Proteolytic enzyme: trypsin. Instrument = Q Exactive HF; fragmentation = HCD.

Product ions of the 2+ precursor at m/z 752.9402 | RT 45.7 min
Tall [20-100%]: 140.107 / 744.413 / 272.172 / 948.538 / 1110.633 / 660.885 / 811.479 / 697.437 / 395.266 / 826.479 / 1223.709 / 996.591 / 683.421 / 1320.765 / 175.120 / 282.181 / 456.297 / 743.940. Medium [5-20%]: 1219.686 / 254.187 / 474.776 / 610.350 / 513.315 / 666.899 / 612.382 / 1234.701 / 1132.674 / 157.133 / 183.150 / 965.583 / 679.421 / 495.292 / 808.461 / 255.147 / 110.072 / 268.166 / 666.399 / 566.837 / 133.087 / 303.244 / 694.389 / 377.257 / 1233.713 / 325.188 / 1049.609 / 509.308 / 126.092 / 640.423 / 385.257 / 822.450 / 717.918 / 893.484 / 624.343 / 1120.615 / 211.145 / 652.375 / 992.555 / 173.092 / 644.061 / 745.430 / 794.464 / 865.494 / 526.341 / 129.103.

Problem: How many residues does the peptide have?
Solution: 13 amino acid residues.

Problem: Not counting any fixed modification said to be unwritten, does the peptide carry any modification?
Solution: Yes, the peptide is modified: propionylation on K5.

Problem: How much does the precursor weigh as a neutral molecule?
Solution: By the relation M = (m/z − 1.00728) × 2, M is 1503.866 Da.

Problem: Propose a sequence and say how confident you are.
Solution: ATLSK(prop)HQAVQLPR, probability 90%

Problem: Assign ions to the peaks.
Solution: 110.07 imm H; 173.09 b2; 175.12 y1; 183.15 int(LP-CO); 211.15 int(LP); 255.15 y2-NH3; 268.17 b3-H2O; 272.17 y2; 385.26 y3; 474.78 y8²⁺; 513.32 y4; 566.84 y9²⁺; 610.35 y10²⁺; 612.38 y5; 666.40 y6-NH3; 666.90 y11²⁺; 683.42 y6; 694.39 b6; 744.41 parent-NH3²⁺; 811.48 y7; 822.45 b7; 865.49 a8; 893.48 b8; 948.54 y8; 992.56 b9; 1120.62 b10; 1219.69 y10

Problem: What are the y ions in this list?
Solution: y1, y2, y3, y4, y5, y6, y7, y8, y9, y10 and y11.

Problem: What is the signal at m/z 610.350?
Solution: mz=610.350; ion=y10²⁺; description=the last 10 residues (SKHQAVQLPR), charge 2+